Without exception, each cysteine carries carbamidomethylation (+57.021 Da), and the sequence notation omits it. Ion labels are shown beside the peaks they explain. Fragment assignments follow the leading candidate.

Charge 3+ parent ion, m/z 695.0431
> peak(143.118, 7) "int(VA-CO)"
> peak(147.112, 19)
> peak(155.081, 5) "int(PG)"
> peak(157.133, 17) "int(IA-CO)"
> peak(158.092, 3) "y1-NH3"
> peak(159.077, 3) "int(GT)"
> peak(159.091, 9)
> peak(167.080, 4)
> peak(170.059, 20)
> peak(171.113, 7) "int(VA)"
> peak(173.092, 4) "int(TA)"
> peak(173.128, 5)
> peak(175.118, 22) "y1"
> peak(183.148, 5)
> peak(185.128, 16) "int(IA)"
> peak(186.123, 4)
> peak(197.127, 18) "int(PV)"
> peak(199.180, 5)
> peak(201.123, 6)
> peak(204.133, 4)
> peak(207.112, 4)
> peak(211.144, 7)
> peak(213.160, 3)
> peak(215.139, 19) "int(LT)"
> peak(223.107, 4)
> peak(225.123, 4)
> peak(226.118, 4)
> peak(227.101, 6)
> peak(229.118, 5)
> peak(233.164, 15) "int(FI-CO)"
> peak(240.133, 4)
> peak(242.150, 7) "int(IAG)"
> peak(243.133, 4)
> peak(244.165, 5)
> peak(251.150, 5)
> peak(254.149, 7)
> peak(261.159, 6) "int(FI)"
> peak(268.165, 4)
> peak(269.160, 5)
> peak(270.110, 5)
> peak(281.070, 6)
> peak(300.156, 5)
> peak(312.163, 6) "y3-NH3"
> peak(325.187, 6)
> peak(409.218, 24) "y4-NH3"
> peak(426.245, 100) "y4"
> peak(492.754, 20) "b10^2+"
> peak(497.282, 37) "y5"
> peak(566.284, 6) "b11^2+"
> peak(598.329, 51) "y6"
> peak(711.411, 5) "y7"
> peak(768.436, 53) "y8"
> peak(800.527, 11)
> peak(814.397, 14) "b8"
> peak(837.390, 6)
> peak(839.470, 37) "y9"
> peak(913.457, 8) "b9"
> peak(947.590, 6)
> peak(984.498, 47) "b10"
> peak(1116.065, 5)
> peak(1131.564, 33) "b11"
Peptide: DSGTEKPVVAFIAGLTAPPGR (confidence 0.99)
Modified residues: none; Chemical formula: C93H151N25O29; Calculated monoisotopic mass: 2082.1110 Da; Matched intensity: 75%; Measured neutral mass: 2082.107 Da

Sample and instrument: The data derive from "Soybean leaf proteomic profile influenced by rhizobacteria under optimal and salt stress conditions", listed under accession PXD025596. Source species: Glycine max. Sample details: material: leaf; setting: growth chamber, vermiculite; time: 28 days after planting. Proteins were subjected to digestion with trypsin. These spectra were measured on Q Exactive HF.